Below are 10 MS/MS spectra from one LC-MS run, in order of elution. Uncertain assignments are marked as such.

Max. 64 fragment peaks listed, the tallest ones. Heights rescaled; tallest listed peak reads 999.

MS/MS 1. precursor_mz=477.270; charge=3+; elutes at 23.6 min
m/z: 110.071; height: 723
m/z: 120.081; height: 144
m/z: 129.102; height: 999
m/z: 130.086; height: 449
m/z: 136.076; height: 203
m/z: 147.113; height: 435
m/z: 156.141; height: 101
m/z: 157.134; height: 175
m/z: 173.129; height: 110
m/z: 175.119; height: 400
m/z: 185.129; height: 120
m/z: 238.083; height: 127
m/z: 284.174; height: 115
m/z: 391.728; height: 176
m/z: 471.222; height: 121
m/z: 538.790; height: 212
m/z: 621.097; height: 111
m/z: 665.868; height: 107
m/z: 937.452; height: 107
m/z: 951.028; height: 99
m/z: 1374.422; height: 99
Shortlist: not identified

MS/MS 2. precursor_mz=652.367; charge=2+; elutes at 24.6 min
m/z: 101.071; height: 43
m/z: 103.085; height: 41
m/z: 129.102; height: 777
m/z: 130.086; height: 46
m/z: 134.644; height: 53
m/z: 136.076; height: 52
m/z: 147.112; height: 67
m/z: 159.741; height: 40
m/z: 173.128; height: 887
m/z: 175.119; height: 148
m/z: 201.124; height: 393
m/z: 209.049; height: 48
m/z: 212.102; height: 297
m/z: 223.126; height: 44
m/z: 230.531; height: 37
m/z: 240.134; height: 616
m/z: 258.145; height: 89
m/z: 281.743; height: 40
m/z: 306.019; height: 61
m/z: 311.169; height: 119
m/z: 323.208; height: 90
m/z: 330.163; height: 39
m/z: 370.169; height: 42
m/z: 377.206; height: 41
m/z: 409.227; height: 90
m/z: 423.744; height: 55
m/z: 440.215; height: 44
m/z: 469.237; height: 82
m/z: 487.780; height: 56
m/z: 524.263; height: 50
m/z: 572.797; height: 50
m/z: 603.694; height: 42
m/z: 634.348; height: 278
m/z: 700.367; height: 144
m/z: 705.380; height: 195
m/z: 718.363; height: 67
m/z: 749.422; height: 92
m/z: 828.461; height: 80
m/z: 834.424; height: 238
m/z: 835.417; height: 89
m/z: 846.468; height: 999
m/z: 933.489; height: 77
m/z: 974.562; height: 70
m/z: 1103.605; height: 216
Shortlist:
1) TVEKPPKFTEK	99%
Formula: C60H98N14O18 | Matched intensity: 63% | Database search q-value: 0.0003 | Order taken from the database: T1-V2, P6-K7, T9-E10
Ions assigned:
- 129.102: y1-H2O
- 130.086: y1-NH3
- 147.112: y1
- 173.128: a2
- 201.124: b2
- 258.145: y2-H2O
- 323.208: int. KPP
- 330.163: b3
- 377.206: y3
- 423.744: y7²⁺
- 487.780: y8²⁺
- 524.263: y4
- 634.348: b6-H2O
- 700.367: int. PPKFTE
- 749.422: y6
- 828.461: y7-H2O
- 846.468: y7
- 974.562: y8
- 1103.605: y9

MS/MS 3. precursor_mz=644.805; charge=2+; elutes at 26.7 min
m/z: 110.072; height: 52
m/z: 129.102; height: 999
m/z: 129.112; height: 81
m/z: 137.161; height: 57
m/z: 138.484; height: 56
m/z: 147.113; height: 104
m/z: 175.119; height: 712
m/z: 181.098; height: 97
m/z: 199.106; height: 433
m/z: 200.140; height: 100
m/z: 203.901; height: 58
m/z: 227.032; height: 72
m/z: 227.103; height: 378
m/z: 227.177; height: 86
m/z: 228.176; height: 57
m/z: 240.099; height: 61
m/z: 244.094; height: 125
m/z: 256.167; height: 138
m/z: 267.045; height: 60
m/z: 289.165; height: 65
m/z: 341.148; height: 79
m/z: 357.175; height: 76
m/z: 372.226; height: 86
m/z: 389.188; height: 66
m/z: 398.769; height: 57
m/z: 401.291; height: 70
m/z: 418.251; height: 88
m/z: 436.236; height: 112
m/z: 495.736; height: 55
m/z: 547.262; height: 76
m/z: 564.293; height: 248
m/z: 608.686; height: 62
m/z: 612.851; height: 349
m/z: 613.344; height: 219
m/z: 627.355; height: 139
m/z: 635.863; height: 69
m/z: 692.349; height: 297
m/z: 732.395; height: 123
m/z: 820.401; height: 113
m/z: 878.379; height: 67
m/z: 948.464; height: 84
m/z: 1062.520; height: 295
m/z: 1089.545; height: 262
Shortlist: no peptide assigned

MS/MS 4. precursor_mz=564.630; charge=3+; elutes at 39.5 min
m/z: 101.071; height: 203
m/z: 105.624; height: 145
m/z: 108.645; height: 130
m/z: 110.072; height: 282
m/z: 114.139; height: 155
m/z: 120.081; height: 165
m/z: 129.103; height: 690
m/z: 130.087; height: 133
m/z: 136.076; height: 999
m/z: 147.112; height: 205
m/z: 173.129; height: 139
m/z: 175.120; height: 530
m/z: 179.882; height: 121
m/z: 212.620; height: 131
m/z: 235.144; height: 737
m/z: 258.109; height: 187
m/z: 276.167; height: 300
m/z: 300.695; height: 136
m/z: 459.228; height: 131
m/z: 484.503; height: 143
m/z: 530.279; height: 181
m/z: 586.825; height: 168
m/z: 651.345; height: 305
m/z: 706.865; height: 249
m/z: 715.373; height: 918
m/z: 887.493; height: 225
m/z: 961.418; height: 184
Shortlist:
1) YVQELAAVRADAETR	90%
Formula: C72H118N22O25 | Matched intensity: 61% | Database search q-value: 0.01 | Order taken from the database: Y1-V2, A6-E13
Ions assigned:
- 101.071: imm. Q
- 136.076: imm. Y
- 175.120: y1
- 235.144: a2
- 258.109: int. QE
- 276.167: y2
- 530.279: y10²⁺
- 586.825: y11²⁺
- 651.345: y12²⁺
- 706.865: y13-NH3²⁺
- 715.373: y13²⁺

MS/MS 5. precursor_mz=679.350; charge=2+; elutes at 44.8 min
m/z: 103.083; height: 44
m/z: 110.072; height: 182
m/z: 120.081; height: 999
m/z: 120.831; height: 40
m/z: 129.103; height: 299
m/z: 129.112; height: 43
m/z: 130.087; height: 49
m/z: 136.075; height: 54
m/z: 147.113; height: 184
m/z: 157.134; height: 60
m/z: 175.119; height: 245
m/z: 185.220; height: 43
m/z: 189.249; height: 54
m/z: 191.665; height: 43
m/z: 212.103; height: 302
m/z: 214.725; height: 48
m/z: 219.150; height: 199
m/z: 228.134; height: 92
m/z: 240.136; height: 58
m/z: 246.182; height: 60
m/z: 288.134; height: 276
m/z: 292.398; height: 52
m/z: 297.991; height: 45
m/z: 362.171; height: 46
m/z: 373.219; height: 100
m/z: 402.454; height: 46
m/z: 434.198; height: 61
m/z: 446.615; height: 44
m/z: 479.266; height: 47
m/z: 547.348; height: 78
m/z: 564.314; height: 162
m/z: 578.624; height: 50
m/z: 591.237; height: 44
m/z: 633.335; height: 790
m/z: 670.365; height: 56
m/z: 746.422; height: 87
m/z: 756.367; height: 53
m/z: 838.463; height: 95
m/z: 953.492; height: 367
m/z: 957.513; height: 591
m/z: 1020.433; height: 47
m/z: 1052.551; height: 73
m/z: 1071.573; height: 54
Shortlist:
1) GTFVDYQTTVVK	85%
Formula: C62H96N14O20 | Matched intensity: 41% | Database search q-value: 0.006 | Order taken from the database: G1-F3, Y6-Q7, T8-V10
Ions assigned:
- 120.081: imm. F
- 129.103: y1-H2O
- 130.087: y1-NH3
- 136.075: imm. Y
- 147.113: y1
- 246.182: y2
- 288.134: b3-H2O
- 362.171: int. FVD
- 547.348: y5
- 838.463: y7
- 953.492: y8
- 1052.551: y9

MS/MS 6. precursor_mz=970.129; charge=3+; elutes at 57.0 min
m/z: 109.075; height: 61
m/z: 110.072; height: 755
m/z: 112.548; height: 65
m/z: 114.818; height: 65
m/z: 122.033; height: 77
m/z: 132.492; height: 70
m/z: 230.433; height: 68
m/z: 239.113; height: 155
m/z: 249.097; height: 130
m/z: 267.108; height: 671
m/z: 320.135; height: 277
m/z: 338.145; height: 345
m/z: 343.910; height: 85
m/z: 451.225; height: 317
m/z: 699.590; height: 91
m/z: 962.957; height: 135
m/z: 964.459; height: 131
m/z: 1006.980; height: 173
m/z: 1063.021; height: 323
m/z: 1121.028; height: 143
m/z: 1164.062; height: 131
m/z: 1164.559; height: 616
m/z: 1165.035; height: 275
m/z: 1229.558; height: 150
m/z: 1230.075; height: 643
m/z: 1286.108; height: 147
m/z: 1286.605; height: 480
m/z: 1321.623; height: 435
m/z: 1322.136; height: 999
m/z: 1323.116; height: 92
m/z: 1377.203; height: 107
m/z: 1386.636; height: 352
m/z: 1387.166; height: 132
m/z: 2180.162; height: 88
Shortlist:
1) HEALMSDLSAYGSSIQALREQAQSC[Carbamidomethyl]R	60%
Ions assigned:
- 110.072: imm. H
- 239.113: a2
- 249.097: b2-H2O
- 267.108: b2
- 320.135: b3-H2O
- 338.145: b3
- 451.225: b4
- 962.957: y17²⁺
- 964.459: prec-NH3³⁺
- 1006.980: b19-H2O²⁺
- 1063.021: y19²⁺
- 1164.062: y21²⁺
- 1229.558: y22²⁺
- 1286.108: y23²⁺
- 1321.623: y24²⁺
- 1322.136: y24²⁺ 13C

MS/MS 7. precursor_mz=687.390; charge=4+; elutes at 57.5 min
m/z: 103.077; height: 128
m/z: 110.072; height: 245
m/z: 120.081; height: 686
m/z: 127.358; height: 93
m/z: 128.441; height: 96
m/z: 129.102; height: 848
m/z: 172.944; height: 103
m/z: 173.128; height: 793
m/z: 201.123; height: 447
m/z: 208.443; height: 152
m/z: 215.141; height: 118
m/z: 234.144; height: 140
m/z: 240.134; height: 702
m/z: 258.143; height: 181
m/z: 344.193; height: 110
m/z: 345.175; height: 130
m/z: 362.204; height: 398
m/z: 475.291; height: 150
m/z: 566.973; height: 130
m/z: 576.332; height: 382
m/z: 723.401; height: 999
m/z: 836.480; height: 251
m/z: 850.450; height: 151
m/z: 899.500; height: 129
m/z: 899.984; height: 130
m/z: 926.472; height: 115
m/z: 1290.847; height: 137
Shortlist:
1) TVEKPPKFTEKGNLEVLLFTIQSK	90%
Formula: C127H208N30O37 | Matched intensity: 83% | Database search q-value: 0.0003 | Order taken from the database: T1-V2, E3-E15, S23-K24
Ions assigned:
- 120.081: imm. F
- 129.102: y1-H2O
- 173.128: a2
- 201.123: b2
- 215.141: int. TI
- 234.144: y2
- 240.134: int. EK-H2O
- 258.143: int. EK
- 344.193: y3-H2O
- 345.175: y3-NH3
- 362.204: y3
- 475.291: y4
- 566.973: b15³⁺
- 576.332: y5
- 723.401: y6
- 836.480: y7
- 899.500: b16²⁺

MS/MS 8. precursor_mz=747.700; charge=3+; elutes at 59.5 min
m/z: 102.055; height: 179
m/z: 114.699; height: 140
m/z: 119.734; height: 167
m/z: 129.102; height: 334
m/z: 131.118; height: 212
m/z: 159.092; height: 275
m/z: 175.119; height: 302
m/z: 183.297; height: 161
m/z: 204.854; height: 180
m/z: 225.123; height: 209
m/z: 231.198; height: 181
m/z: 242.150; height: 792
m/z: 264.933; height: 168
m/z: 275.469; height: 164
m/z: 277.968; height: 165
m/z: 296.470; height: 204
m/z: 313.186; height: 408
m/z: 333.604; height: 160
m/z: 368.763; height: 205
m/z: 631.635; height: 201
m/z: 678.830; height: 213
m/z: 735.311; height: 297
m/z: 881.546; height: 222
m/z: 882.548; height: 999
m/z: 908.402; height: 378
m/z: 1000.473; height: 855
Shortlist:
1) LQALDTGWNELHKMWENR	90%
Formula: C99H149N29O29S | Matched intensity: 50% | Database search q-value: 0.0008 | Order taken from the database: L1-Q2, D5-W8, N9-L11, H12-K13, M14-N17
Ions assigned:
- 102.055: imm. E
- 159.092: imm. W
- 175.119: y1
- 225.123: b2-NH3
- 242.150: b2
- 313.186: b3
- 678.830: y10²⁺
- 735.311: y5
- 908.402: y14²⁺
- 1000.473: y7

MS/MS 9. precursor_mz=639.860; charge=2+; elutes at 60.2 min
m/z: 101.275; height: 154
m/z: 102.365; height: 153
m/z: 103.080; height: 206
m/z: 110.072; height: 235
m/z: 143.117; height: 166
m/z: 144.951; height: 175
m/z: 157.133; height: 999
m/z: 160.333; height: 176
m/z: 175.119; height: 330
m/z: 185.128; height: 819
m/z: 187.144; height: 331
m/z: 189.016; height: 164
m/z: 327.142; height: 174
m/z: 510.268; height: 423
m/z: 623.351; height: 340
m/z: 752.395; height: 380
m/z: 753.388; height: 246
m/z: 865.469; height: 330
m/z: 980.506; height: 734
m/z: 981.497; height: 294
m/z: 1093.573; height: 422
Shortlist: unidentified

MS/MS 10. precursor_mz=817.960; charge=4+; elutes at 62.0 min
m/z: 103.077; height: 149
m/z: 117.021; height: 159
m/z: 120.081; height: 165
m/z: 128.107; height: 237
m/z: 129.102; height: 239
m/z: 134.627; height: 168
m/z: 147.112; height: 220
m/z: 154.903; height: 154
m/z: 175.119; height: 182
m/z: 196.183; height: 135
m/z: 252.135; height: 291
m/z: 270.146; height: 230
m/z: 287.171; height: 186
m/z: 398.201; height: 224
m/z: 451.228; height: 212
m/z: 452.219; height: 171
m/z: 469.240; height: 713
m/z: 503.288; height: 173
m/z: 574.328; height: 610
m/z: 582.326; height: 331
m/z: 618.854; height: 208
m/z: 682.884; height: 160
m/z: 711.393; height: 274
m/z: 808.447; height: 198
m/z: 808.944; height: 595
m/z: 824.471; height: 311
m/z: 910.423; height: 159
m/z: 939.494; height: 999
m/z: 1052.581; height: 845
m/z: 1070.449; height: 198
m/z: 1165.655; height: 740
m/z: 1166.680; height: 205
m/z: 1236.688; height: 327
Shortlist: unknown

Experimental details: The sample is from Homo sapiens. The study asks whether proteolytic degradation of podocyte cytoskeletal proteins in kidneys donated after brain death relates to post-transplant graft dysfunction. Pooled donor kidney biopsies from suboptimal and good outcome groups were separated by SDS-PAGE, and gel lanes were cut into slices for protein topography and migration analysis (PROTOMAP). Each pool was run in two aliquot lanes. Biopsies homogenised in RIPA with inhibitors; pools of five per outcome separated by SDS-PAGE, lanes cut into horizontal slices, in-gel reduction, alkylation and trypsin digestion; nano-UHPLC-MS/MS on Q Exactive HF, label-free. Conditions of this sample: run type: fraction series; material: kidney cortex biopsy, pooled; fraction: gel slice 04. The proteins had been digested by trypsin. Mass spectrometer: Q Exactive HF.